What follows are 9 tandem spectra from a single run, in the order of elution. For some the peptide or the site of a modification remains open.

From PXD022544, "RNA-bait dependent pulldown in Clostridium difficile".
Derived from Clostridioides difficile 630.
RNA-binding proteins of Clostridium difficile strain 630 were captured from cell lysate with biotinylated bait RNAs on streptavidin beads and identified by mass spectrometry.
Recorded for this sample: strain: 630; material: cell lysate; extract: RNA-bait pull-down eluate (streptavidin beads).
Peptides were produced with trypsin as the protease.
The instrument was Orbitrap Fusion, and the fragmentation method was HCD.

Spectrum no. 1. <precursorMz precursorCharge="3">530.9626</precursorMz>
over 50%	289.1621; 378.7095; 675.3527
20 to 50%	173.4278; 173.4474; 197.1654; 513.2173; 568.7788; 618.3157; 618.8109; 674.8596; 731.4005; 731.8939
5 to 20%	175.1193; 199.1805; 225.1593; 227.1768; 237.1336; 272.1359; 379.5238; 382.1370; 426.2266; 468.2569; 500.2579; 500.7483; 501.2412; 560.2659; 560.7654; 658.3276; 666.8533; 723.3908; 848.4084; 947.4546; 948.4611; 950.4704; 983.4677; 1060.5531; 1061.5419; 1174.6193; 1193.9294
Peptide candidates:
#1 KLIVHEN(deam)VRPDNR, probability 75%
#2 none of these, probability 25%
Matched peaks: 175.1193: y_1; 289.1621: y_2; 501.2412: y_4; 378.7095: y_6 2+; 500.7483: y_8 2+; 618.8109: y_10 2+; 675.3527: y_11 2+; 731.8939: y_12 2+; 272.1359: y_2-NH3; 983.4677: y_8-NH3; 560.2659: y_9-H2O 2+; 560.7654: y_9-NH3 2+; 225.1593: b_2-NH3; 199.1805: internal-LI-CO; 227.1768: internal-LI; 237.1336: internal-VH; 382.1370: internal-HEN(deam); 468.2569: internal-N(deam)VRP

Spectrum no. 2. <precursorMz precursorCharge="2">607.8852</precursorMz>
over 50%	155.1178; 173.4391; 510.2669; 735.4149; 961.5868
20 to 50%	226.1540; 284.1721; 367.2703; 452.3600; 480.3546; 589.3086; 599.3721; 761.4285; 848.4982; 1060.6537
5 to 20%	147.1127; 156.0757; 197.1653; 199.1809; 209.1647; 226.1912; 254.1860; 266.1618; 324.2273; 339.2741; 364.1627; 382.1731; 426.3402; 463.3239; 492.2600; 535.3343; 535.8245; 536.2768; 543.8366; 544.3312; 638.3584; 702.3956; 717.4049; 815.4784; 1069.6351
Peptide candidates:
#1 (+26)-KVLLPKPEHK, probability 90%
Matched peaks: 147.1127: y_1; 284.1721: y_2; 510.2669: y_4; 638.3584: y_5; 735.4149: y_6; 848.4982: y_7; 961.5868: y_8; 1060.6537: y_9; 155.1178: b_1; 254.1860: b_2; 367.2703: b_3; 480.3546: b_4; 266.1618: y_2-H2O; 492.2600: y_4-H2O; 717.4049: y_6-H2O; 463.3239: b_4-NH3; 226.1912: a_2; 339.2741: a_3; 452.3600: a_4; 599.3721: parent-NH3 2+; 226.1540: internal-PK; 324.2273: internal-LLP; 364.1627: internal-PEH; 589.3086: internal-PKPEH

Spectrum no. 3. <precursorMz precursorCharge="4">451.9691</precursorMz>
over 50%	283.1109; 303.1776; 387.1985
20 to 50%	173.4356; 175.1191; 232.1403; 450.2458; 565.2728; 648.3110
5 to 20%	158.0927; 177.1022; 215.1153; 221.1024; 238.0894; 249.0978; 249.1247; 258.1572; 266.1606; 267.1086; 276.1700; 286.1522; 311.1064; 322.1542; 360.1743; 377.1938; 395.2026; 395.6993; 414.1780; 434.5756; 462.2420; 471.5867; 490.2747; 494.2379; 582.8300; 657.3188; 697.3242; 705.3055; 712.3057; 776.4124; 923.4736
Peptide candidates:
#1 M(diox)FEHKIFKM(ox)DFAGR, probability 85%
#2 none of these, probability 15%
Matched peaks: 175.1191: y_1; 232.1403: y_2; 303.1776: y_3; 450.2458: y_4; 565.2728: y_5; 712.3057: y_6; 494.2379: y_8 2+; 311.1064: b_2; 705.3055: b_5; 158.0927: y_1-NH3; 215.1153: y_2-NH3; 286.1522: y_3-NH3; 648.3110: y_6-CH4SO; 923.4736: y_8-CH4SO; 462.2420: y_8-CH4SO 2+; 283.1109: a_2; 249.0978: internal-EH-H2O; 266.1606: internal-HK; 267.1086: internal-EH; 276.1700: internal-FK; 377.1938: internal-EHK-H2O; 395.2026: internal-EHK; 414.1780: internal-FEH

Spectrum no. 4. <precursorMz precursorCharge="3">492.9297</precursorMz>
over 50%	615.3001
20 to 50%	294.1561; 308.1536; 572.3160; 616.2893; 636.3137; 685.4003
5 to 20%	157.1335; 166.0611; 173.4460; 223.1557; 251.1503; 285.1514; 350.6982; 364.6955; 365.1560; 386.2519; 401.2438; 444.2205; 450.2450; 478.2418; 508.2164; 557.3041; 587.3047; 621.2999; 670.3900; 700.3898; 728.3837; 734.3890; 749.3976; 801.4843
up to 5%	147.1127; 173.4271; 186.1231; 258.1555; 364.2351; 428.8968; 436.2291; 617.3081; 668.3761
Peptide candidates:
#1 EGRIHILGEM(ox)RK and a sodium ion in place of a proton (+21.982 Da), position not fixed by the fragments, probability 90%
Matched peaks: 147.1127: y_1; 450.2450: y_3; 636.3137: y_5; 749.3976: y_6; 365.1560: b_3; 478.2418: b_4; 615.3001: b_5; 308.1536: b_5 2+; 728.3837: b_6; 364.6955: b_6 2+; 386.2519: y_3-CH4SO; 572.3160: y_5-CH4SO; 685.4003: y_6-CH4SO; 587.3047: a_5; 700.3898: a_6; 364.2351: internal-IHI

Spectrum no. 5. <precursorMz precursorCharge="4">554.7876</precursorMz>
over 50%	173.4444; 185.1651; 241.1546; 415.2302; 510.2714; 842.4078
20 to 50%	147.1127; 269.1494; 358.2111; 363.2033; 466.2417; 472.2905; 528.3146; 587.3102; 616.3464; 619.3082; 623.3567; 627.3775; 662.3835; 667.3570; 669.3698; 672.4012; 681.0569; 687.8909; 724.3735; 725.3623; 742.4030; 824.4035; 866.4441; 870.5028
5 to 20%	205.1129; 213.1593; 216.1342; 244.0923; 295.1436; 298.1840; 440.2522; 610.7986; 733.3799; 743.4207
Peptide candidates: unassigned

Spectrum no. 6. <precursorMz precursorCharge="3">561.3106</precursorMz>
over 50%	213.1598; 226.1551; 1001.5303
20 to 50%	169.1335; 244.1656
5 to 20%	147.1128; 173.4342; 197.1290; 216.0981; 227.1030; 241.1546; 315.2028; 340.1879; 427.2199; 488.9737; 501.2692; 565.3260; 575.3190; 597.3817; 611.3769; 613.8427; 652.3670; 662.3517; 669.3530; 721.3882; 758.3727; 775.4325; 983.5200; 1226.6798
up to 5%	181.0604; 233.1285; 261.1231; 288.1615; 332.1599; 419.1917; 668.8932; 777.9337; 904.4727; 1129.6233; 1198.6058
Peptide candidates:
#1 (+26)-TISQPKPELSPYAPK, probability 85%
#2 none of these, probability 15%
Matched peaks: 147.1128: y_1; 244.1656: y_2; 315.2028: y_3; 575.3190: y_5; 288.1615: y_5 2+; 662.3517: y_6; 775.4325: y_7; 904.4727: y_8; 1001.5303: y_9; 501.2692: y_9 2+; 1129.6233: y_10; 1226.6798: y_11; 613.8427: y_11 2+; 721.3882: y_13 2+; 777.9337: y_14 2+; 241.1546: b_2; 226.1551: y_2-H2O; 983.5200: y_9-H2O; 669.3530: y_12-NH3 2+; 213.1598: a_2; 216.0981: internal-SQ; 227.1030: internal-PE; 233.1285: internal-PY-CO; 261.1231: internal-PY; 332.1599: internal-PYA; 340.1879: internal-PEL; 419.1917: internal-SPYA; 427.2199: internal-PELS; 652.3670: internal-PKPELS

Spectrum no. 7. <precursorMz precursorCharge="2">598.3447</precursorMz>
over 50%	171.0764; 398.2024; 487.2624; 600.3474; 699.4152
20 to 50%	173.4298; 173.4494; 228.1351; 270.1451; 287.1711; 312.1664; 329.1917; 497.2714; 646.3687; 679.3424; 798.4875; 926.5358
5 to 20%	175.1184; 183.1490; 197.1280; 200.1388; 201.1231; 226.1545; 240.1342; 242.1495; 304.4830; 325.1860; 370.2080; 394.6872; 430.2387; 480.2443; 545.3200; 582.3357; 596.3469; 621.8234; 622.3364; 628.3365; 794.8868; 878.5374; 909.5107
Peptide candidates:
#1 (+26)-SGVQVVIGTPGR, probability 90%
Matched peaks: 175.1184: y_1; 329.1917: y_3; 430.2387: y_4; 487.2624: y_5; 600.3474: y_6; 699.4152: y_7; 798.4875: y_8; 926.5358: y_9; 171.0764: b_2; 270.1451: b_3; 398.2024: b_4; 497.2714: b_5; 596.3469: b_6; 312.1664: y_3-NH3; 582.3357: y_6-H2O; 909.5107: y_9-NH3; 480.2443: b_5-NH3; 242.1495: a_3; 370.2080: a_4; 200.1388: internal-VQ-CO; 228.1351: internal-VQ

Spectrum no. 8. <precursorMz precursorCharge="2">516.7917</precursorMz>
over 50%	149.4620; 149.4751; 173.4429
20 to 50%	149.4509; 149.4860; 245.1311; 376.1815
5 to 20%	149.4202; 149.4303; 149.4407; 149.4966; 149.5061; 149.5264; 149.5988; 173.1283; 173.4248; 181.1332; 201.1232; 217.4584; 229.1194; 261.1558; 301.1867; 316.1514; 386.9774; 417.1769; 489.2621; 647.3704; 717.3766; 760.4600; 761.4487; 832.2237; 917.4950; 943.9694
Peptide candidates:
#1 ISIDIIDGGK at M+2, probability 90%
Matched peaks: 261.1558: y_3; 376.1815: y_4; 489.2621: y_5; 717.3766: y_7; 917.4950: y_9; 201.1232: b_2; 173.1283: a_2

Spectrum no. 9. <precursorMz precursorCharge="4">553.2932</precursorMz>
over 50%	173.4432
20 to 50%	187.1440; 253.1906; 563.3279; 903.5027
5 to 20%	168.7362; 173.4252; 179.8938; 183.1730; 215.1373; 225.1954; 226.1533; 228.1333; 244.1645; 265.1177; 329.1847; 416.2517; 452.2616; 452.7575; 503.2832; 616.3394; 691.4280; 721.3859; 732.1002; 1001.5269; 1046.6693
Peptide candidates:
#1 (+26)-ILYSM(ox)SELNLTPDKPYRK, probability 40%
#2 none of these, probability 60%
Matched peaks: 563.3279: y_4; 691.4280: y_5; 903.5027: y_7; 452.2616: y_7 2+; 616.3394: y_10 2+; 253.1906: b_2; 416.2517: b_3; 503.2832: b_4; 225.1954: a_2